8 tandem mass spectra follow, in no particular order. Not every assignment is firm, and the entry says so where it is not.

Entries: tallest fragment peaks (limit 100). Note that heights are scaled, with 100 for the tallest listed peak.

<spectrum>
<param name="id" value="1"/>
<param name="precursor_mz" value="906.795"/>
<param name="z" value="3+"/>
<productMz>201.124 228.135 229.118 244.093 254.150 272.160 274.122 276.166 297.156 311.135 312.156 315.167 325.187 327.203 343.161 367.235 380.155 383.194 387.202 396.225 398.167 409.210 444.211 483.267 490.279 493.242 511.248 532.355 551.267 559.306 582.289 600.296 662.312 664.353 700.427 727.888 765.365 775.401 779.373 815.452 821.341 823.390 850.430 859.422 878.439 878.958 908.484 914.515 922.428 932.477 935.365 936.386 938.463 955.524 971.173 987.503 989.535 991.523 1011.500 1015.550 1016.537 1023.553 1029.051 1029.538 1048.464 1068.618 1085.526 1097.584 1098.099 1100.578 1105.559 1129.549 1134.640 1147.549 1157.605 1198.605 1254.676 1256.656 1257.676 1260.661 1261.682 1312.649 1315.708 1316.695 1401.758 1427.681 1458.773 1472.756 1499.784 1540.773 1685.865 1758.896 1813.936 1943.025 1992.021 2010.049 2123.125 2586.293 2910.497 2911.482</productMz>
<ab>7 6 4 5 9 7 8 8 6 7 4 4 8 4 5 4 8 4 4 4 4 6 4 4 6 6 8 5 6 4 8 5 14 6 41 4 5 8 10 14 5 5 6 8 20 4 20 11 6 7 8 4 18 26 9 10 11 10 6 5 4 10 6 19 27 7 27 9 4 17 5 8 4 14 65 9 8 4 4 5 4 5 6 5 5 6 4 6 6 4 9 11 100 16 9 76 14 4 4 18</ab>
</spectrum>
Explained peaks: 1157.605 y11, 700.427 y6, 1048.464 b9, 1029.538 y9, 1100.578 y10, 1147.549 b10, 815.452 y7, 914.515 y8, 935.365 b8, 201.124 a2, 297.156 int(LNS-H2O), 490.279 y4, 228.135 int(VGA), 821.341 b7, 244.093 int(GAD), 343.161 int(VGAD), 1256.656 y12, 2586.293 y24-H2O, 327.203 int(NIV), 315.167 int(LNS), 229.118 b2, 312.156 b3-CH4SO
Plausible peptides:
  LDM[+15.9949]DTTQNIVLNSVGADVDPLTELK isolated at M+1, good

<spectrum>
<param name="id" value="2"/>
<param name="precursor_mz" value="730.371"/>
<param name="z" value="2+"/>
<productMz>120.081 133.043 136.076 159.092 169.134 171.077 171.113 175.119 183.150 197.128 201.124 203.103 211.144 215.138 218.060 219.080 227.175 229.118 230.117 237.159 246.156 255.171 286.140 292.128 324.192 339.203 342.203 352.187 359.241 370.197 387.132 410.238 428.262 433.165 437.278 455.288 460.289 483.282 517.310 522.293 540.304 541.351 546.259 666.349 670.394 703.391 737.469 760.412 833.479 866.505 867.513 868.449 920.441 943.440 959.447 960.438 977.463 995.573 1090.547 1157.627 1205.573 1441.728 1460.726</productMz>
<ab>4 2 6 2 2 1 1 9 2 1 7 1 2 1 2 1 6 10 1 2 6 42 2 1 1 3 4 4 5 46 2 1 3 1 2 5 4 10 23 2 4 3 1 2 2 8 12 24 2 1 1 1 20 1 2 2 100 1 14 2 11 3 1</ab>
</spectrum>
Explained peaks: 977.463 y9, 370.197 b3, 255.171 b2, 760.412 y7, 517.310 y5, 920.441 y8, 1090.547 y10, 1205.573 y11, 229.118 int(LD), 483.282 b4, 175.119 y1, 703.391 y6, 201.124 int(LD-CO), 246.156 y2, 227.175 a2, 455.288 a4, 359.241 y3, 352.187 b3-H2O, 540.304 b5, 460.289 y4, 342.203 a3, 159.092 W immonium, 522.293 b5-H2O, 960.438 y9-NH3, 286.140 int(DIG), 959.447 y9-H2O, 218.060 int(GC[+57.0215]), 237.159 b2-H2O, 133.043 C(cam) immonium, 197.128 int(TL-H2O), 171.113 int(IG), 943.440 b8, 215.138 int(TL)
Plausible peptides:
  [+27.9949]-LLDIGC[+57.0215]GWGTLAR, fair

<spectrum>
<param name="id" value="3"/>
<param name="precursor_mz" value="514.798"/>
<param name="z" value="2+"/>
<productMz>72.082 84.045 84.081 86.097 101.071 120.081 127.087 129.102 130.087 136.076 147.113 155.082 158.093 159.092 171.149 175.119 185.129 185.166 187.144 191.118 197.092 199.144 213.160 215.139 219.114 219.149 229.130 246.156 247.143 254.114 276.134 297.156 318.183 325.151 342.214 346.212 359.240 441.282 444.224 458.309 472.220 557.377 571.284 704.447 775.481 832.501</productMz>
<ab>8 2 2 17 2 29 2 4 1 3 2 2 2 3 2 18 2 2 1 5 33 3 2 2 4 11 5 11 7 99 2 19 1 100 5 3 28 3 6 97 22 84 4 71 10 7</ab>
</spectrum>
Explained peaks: 325.151 b4, 254.114 b3, 458.309 y4, 557.377 y5, 704.447 y6, 197.092 b2, 120.081 F immonium, 359.240 y3, 472.220 b5, 297.156 a4, 175.119 y1, 86.097 L/I immonium, 219.149 int(FV-CO), 246.156 y2, 775.481 y7, 72.082 V immonium, 247.143 int(FV), 832.501 y8, 444.224 a5, 342.214 y3-NH3, 229.130 y2-NH3, 191.118 int(AF-CO), 219.114 int(AF), 571.284 b6, 441.282 y4-NH3, 346.212 int(FVV), 199.144 int(VV), 158.093 y1-NH3, 171.149 int(VV-CO), 185.166 int(VL-CO), 276.134 int(GAF), 185.129 int(LA), 213.160 int(VL), 318.183 int(AFV)
Plausible peptides:
  VN[-17.0265]GAFVVLAR, fair

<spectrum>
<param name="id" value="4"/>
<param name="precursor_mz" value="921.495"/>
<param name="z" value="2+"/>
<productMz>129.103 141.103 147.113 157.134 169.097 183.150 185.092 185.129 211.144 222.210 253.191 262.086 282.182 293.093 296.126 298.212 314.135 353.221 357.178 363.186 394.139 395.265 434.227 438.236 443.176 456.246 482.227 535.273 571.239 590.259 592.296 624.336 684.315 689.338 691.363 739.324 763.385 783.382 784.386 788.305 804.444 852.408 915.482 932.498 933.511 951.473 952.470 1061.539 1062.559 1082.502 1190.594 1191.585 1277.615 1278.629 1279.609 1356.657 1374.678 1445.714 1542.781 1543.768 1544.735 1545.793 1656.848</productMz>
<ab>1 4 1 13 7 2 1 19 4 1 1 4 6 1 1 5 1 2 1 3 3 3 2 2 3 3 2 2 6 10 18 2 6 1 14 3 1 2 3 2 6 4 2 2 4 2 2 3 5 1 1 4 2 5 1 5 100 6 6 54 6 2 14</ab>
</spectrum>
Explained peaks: 1374.678 y13, 185.129 b2, 592.296 y6, 691.363 y7, 157.134 a2, 169.097 int(PA), 804.444 y8, 282.182 int(LPA), 571.239 int(PSEEQ), 1445.714 y14, 1542.781 y15, 298.212 b3, 1278.629 y12 13C, 1356.657 y13-H2O, 211.144 int(LP), 141.103 int(PA-CO), 443.176 int(PSEE), 363.186 y3, 395.265 b4, 1061.539 y10, 434.227 y4, 932.498 y9, 1277.615 y12, 183.150 int(LP-CO), 482.227 int(PAPSE), 915.482 y9-NH3, 535.273 y5, 147.113 y1, 296.126 int(PSE-H2O), 314.135 int(PSE), 185.092 int(PS), 129.103 y1-H2O, 1190.594 y11
Plausible peptides:
  AILPAPSEEQIVGTASEK isolated at M+2, firm

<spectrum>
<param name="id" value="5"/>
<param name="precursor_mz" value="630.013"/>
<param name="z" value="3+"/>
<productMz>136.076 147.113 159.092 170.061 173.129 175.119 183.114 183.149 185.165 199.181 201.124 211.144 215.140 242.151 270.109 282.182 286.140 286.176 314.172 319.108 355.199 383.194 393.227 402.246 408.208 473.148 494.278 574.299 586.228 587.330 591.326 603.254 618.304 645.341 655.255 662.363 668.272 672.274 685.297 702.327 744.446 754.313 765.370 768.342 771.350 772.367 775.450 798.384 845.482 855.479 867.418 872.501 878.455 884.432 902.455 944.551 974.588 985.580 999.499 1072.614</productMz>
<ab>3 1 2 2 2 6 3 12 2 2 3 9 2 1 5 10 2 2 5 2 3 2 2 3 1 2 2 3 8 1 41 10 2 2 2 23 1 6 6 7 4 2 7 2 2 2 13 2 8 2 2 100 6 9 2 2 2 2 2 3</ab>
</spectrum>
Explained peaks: 872.501 y8, 591.326 y5, 662.363 y6, 775.450 y7, 183.149 int(LP-CO), 603.254 b6, 282.182 int(PLA), 211.144 int(LP), 884.432 b9-H2O, 586.228 b6-NH3, 702.327 b7, 175.119 y1, 685.297 b7-NH3, 574.299 y5-NH3, 1072.614 y10, 201.124 int(LS), 183.114 int(LS-H2O), 319.108 b3, 902.455 b9, 173.129 int(LS-CO), 798.384 b8-NH3, 473.148 b5-NH3, 494.278 y4, 393.227 y3, 985.580 y9, 645.341 y6-NH3, 855.479 y8-NH3
Plausible peptides:
  GNM[+15.9949]GNIVLSLPLAPTAFR isolated at M+1, firm

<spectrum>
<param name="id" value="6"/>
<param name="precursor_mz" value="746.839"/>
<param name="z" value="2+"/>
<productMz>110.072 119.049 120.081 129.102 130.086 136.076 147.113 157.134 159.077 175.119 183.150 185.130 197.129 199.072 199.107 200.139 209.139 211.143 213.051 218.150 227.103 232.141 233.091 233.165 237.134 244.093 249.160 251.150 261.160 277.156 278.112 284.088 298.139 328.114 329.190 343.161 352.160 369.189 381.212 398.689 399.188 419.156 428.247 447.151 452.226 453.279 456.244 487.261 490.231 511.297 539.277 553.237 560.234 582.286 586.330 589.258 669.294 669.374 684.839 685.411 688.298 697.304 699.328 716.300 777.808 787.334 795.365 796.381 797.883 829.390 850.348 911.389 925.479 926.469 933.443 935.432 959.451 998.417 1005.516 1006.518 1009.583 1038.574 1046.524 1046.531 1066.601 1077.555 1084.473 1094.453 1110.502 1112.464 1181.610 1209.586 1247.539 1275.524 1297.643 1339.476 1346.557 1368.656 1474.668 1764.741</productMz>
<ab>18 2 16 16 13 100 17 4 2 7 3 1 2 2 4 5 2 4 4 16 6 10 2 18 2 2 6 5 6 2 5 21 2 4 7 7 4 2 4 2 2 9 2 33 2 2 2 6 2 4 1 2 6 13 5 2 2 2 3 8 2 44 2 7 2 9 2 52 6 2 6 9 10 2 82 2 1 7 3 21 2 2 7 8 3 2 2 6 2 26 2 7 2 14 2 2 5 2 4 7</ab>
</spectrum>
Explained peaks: 136.076 Y immonium, 933.443 y8, 796.381 y7, 447.151 b4, 1112.464 b10, 284.088 b3, 110.072 H immonium, 147.113 y1, 218.150 y2, 129.102 y1-H2O, 1275.524 b11, 582.286 y5, 130.086 y1-NH3, 911.389 b8, 419.156 a4, 998.417 b9, 1046.524 y9, 1209.586 y10, 1094.453 b10-H2O, 560.234 b5, 249.160 int(YL-CO), 251.150 int(LH), 200.139 y2-H2O, 278.112 int(NY), 1346.557 b12, 352.160 int(HVD), 381.212 y3, 213.051 b2, 209.139 int(HV-CO), 1247.539 a11, 237.134 int(HV), 277.156 int(YL), 1084.473 a10, 398.689 b7 2+
Plausible peptides:
  DN[-17.0265]AYLHVDSNYAK, fair

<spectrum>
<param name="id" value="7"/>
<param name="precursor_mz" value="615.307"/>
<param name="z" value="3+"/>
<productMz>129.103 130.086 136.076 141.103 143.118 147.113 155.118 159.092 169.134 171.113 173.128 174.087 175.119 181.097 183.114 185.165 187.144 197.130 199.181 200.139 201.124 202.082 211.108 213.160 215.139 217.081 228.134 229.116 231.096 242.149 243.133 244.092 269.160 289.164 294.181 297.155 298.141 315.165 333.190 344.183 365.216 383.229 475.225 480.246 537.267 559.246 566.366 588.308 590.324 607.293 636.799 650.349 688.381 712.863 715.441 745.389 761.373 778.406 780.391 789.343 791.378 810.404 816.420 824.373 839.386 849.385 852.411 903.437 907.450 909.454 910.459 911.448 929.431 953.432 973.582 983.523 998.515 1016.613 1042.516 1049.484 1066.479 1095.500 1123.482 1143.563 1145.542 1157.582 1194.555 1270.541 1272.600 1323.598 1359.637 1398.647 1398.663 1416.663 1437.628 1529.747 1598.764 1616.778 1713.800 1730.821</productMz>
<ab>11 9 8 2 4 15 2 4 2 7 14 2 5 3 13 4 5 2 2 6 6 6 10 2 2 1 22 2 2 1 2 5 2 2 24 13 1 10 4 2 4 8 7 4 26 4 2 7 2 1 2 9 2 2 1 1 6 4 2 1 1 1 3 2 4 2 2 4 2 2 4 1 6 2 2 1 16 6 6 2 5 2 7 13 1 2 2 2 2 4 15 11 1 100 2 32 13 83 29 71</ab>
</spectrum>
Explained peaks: 1416.663 y13, 1616.778 y15, 1730.821 y16, 1529.747 y14, 1713.800 y16-NH3, 537.267 y5, 294.181 y2, 228.134 b2, 147.113 y1, 1359.637 y12, 173.128 int(SI-CO), 297.155 b3-H2O, 183.114 int(SI-H2O), 1598.764 y15-H2O, 1143.563 y10, 129.103 y1-H2O, 1398.647 y13-H2O, 211.108 b2-NH3, 315.165 b3, 650.349 y6, 130.086 y1-NH3, 171.113 int(IG), 929.431 y8, 761.373 y7-NH3, 1042.516 y9, 200.139 a2, 201.124 int(SI), 202.082 int(NS), 244.092 int(GGE), 187.144 int(TL-CO), 480.246 y4, 143.118 int(IG-CO), 778.406 y7, 197.130 int(TL-H2O), 1194.555 b11, 1272.600 y11, 215.139 int(TL), 636.799 y11 2+, 174.087 int(NS-CO), 344.183 int(ETL), 1049.484 b10-NH3, 231.096 int(ET), 242.149 int(QI), 217.081 int(SE), 298.141 b3-NH3
Plausible peptides:
  INSIGSETLEQIGGEFK + a sodium ion in place of a proton (+21.982 Da) (site open), good

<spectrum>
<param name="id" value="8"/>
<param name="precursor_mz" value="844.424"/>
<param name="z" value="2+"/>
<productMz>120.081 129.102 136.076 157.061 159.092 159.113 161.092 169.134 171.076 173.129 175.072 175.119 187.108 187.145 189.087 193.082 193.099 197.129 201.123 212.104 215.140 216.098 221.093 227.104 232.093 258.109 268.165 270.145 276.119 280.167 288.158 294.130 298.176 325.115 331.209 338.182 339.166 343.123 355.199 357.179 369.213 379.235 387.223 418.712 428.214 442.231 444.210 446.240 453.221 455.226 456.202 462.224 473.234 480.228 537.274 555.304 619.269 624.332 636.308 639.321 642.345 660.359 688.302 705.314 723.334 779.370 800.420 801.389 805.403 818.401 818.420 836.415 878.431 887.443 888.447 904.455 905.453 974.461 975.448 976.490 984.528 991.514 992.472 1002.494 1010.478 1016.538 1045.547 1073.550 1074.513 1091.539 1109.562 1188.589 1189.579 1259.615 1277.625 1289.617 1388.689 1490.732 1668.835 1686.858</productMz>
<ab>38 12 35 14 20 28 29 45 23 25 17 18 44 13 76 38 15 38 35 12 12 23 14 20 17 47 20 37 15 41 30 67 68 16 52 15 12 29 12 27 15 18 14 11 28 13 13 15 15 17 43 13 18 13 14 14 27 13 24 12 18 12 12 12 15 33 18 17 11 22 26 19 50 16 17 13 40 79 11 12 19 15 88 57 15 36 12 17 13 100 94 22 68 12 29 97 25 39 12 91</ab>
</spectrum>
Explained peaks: 1091.539 b11-H2O, 1109.562 b11, 992.472 b10-H2O, 294.130 y3, 456.202 b5-NH3, 193.082 y2, 270.145 int(SLS-H2O), 136.076 Y immonium, 288.158 int(SLS), 343.123 b4-NH3, 1277.625 b13-H2O, 619.269 b6-NH3, 636.308 b6, 216.098 b2, 818.401 b8-H2O, 836.415 b8, 473.234 b5, 232.093 int(SSG), 175.072 y2-H2O, 455.226 b5-H2O, 723.334 b7, 1010.478 b10, 276.119 y3-H2O, 387.223 int(LSSV), 480.228 y5, 462.224 y5-H2O, 660.359 y7-H2O, 705.314 b7-H2O
Plausible peptides:
  QSSGLYSLSSVVSVTSS, firm

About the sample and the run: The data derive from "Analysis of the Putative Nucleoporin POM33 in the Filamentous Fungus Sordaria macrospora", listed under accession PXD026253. Biological source: Sordaria macrospora. Mycelium grown 3 d in liquid BMM; anti-TagRFP-T immunoprecipitation on Protein G Dynabeads; SDS-PAGE, lanes cut into 4 pieces, tryptic in-gel digestion, C18 StageTips; nanoLC C18 94 min gradient, Q Exactive HF, top10 HCD DDA; MaxQuant LFQ. Digestion of the proteins employed trypsin. Mass spectrometer: Q Exactive HF. Where isotope peaks gave a fragment's charge, it was converted to its singly charged m/z.